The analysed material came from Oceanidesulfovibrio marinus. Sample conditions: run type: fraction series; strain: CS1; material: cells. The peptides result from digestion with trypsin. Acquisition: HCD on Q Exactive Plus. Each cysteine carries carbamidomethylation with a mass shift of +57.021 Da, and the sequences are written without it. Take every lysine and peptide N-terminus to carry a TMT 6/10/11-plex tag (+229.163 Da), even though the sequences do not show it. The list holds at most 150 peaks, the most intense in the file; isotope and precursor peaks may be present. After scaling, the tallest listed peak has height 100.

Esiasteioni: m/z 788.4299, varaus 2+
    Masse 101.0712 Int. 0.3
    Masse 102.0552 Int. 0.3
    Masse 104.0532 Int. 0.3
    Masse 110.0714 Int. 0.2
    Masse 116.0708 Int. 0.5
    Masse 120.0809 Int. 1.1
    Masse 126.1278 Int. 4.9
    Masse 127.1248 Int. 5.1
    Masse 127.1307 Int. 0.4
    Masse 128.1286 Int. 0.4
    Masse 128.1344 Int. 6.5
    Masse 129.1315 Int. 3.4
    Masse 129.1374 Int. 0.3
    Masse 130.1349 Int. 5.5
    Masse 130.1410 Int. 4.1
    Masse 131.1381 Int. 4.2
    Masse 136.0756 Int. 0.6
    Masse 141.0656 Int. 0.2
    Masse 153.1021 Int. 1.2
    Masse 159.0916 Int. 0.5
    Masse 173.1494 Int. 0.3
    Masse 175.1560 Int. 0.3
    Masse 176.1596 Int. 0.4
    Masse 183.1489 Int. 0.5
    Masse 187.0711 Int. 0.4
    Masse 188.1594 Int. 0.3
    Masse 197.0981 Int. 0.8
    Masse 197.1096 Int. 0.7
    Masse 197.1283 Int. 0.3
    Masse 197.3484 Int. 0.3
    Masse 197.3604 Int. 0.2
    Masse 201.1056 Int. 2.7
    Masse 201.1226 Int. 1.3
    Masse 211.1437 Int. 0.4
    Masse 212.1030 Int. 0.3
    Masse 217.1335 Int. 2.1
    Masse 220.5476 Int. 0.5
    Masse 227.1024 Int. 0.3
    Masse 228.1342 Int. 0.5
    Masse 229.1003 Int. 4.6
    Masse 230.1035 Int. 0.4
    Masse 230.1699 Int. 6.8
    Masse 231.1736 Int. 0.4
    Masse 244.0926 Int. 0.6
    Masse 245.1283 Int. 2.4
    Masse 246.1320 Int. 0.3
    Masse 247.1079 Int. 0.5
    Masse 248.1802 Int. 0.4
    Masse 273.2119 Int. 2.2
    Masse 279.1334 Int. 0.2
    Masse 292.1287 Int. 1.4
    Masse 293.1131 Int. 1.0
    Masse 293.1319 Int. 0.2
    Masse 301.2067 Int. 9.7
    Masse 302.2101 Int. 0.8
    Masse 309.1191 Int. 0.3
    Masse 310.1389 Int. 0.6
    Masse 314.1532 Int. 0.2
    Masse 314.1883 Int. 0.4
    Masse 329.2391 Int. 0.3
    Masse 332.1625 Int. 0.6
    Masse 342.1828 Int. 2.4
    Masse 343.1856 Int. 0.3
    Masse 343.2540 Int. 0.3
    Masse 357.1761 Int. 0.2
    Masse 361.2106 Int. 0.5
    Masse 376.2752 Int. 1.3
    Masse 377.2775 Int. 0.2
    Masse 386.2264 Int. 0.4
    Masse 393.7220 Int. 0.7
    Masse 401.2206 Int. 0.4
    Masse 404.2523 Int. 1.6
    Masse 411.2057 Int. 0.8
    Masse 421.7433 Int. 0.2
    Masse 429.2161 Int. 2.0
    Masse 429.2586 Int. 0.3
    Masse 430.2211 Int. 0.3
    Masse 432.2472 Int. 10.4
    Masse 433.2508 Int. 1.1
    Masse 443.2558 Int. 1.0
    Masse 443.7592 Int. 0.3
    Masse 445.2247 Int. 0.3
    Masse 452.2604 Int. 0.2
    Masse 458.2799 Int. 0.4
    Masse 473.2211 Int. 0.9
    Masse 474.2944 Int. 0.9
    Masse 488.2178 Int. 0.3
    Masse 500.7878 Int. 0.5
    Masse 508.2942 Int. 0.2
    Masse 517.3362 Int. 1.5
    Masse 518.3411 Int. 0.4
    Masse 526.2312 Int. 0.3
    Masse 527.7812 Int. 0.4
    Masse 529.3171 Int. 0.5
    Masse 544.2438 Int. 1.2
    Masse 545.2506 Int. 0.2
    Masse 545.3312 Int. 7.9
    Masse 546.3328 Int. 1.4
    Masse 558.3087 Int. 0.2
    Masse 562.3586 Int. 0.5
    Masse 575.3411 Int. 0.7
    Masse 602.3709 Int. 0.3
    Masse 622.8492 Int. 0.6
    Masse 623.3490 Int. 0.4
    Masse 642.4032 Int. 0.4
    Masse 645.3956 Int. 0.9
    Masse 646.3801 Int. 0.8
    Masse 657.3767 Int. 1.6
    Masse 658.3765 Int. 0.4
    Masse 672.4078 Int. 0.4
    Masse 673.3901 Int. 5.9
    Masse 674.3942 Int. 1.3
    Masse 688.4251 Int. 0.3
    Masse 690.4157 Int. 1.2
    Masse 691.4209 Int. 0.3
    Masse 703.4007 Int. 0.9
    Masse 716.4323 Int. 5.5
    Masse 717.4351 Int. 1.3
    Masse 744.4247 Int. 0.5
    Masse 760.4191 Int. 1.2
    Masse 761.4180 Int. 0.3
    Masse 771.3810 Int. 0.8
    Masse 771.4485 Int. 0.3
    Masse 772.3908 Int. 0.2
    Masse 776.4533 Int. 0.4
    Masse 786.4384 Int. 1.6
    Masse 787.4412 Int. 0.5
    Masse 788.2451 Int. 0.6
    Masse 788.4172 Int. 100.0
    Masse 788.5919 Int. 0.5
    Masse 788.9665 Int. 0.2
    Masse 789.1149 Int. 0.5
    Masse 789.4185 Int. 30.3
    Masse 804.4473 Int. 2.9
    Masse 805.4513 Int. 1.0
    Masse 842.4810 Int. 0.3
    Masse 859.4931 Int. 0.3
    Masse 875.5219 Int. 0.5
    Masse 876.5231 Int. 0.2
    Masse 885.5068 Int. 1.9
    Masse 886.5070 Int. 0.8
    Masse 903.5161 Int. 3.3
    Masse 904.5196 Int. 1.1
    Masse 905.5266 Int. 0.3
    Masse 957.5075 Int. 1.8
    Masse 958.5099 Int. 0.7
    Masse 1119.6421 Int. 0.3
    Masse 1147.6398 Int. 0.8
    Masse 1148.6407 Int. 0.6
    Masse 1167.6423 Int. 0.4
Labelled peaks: 101.07 Q immonium, 102.06 E immonium, 126.13 tag reporter, 127.12 tag reporter, 127.13 tag reporter, 128.13 tag reporter, 128.13 tag reporter, 129.13 tag reporter, 129.14 tag reporter, 130.13 tag reporter, 130.14 tag reporter, 131.14 tag reporter, 136.08 Y immonium, 230.17 cleaved tag, 231.17 cleaved tag M+1, 292.13 y2-H2O, 293.11 y2-NH3, 293.13 y2-H2O M+1, 310.14 y2, 343.25 b1, 458.28 b2, 529.32 b3, 642.40 b4, 771.45 b5, 842.48 b6, 957.51 b7, 958.51 b7 M+1, 1167.64 b9
Rank 1: LDALEADPLVQY
Conf.: fairly high, 90%
Calculated monoisotopic mass: 1574.8395 Da; Explained intensity: 17%; Specificity: one end was not made by the enzyme; Residues whose order the peaks leave open: P8-L9, Q11-Y12